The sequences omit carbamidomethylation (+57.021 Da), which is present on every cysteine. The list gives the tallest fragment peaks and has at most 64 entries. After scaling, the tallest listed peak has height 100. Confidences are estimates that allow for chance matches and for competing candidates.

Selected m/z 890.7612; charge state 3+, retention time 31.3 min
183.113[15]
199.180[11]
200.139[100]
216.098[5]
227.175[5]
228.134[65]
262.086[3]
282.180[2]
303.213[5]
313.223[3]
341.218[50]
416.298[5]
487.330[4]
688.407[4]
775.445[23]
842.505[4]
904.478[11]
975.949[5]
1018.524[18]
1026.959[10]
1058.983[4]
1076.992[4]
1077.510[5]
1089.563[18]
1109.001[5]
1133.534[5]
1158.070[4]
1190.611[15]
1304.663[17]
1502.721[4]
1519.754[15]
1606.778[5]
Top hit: NILITTNM[Oxidation]M[Oxidation]SSQNTANESSNALKR
Confidence: secure
Other candidates: none in contention
PTMs: oxidation on M8 and oxidation on M9 | Cleavages seen: 15 of 23 | From protein: Transcription initiation factor TFIID subunit 9 (TAF9, Q16594) | Residues: 223-246 | Taxon: Homo sapiens | Order taken from the database: N1-I2, T5-M9, S11-Q12, S19-N20, K23-R24
Ions assigned:
183.113[15] "n/a"
199.180[11] "int(IL-CO)"
200.139[100] "a2+"
216.098[5] "int(TN)"
227.175[5] "int(IL)"
228.134[65] "b2+"
262.086[3] "int(NM[Oxidation])"
282.180[2] "n/a"
303.213[5] "y2+"
313.223[3] "a3+"
341.218[50] "b3+"
416.298[5] "y3+"
487.330[4] "y4+"
688.407[4] "y6+"
775.445[23] "y7+"
842.505[4] "n/a"
904.478[11] "y8+"
975.949[5] "n/a"
1018.524[18] "y9+"
1026.959[10] "n/a"
1058.983[4] "n/a"
1076.992[4] "y20-CH4SO++"
1077.510[5] "n/a"
1089.563[18] "y10+"
1109.001[5] "y20++"
1133.534[5] "b10-H2O+"
1158.070[4] "n/a"
1190.611[15] "y11+"
1304.663[17] "y12+"
1502.721[4] "y14-NH3+"
1519.754[15] "y14+"
1606.778[5] "y15+"

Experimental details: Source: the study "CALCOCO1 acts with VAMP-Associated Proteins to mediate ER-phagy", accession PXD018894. The sample was prepared from Homo sapiens. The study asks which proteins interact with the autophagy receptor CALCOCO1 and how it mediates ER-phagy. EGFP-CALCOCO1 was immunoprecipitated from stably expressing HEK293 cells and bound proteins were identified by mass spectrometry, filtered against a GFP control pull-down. GFP immunoprecipitation (µMACS), SDS-PAGE, in-gel reduction, alkylation and trypsin digestion, C18 tip cleanup; EASY-nLC1000 with 50 cm C18 EASY-Spray column, 50 min gradient; Q Exactive, data-dependent Top10. Experimental condition: strain: Flp-In T-REx HEK293; material: cell lysate; genotype: stable expression of EGFP-CALCOCO1; treatment: bait: EGFP-CALCOCO1; extract: GFP immunoprecipitate. Proteolysis was carried out with trypsin. Recorded with HCD fragmentation (instrument: Q Exactive).